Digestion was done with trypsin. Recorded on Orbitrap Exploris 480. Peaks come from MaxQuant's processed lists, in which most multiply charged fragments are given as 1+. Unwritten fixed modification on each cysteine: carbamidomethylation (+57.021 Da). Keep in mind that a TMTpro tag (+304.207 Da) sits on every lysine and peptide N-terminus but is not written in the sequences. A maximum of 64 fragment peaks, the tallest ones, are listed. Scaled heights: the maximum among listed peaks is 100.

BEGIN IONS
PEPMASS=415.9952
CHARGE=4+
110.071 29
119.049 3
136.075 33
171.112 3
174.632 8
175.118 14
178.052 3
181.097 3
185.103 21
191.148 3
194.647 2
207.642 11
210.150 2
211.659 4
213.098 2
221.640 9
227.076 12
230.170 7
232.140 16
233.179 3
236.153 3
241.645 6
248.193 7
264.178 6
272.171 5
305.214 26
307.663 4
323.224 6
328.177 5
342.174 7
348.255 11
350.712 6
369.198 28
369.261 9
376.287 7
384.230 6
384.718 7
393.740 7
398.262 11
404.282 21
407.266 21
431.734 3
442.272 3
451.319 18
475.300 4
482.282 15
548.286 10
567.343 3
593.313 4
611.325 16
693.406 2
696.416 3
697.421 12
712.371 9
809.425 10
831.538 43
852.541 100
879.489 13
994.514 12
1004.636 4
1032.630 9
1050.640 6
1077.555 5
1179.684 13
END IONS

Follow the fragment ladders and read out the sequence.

Precursor: m/z 415.9952; charge: 4+; neutral mass: 1659.952 Da.

y series | from C-terminus | start H2O + H+ (19.018):
y1 175.118: +156.100 = R
y2 232.140: +57.022 = G
y3 369.198: +137.058 = H
y4 482.282: +113.084 = L/I
y5 611.325: +129.043 = E
y6 712.371: +101.046 = T
y7 809.425: +97.054 = P
Gap between the last y ion and the whole peptide (MH+): 851.53 = a gap (could be D + K(+304.21), after taking off the terminal +304.21, in either order)

b series from the N-terminal end, starting value H+ (1.007):
b2 852.541: +851.534 = a gap (could be D + K(+304.21), after taking off the terminal +304.21, in either order)
b4 1050.640: +198.099 = a gap (could be P + T, in either order)
b5 1179.684: +129.044 = E

That gives [gap 851.534]PTELHGR; these steps do not settle the rest. Leu and Ile weigh the same, so both are written L.

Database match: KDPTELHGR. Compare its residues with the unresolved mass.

(tmtpro)-K(tmtpro)D weighs 851.536, for the gap of 851.534.
Total: 1659.955 Da calculated, 1659.952 Da from the precursor.

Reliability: 99%
Assigned peaks: 110.071 imm. H, 175.118 y1+, 185.103 y3++, 232.140 y2+, 241.645 y4++, 305.214 whole tag, 369.198 y3+, 369.261 b1++, 475.300 b3++, 482.282 y4+, 593.313 y5-H2O+, 611.325 y5+, 712.371 y6+, 809.425 y7+, 852.541 b2+, 1032.630 b4-H2O+, 1050.640 b4+, 1179.684 b5+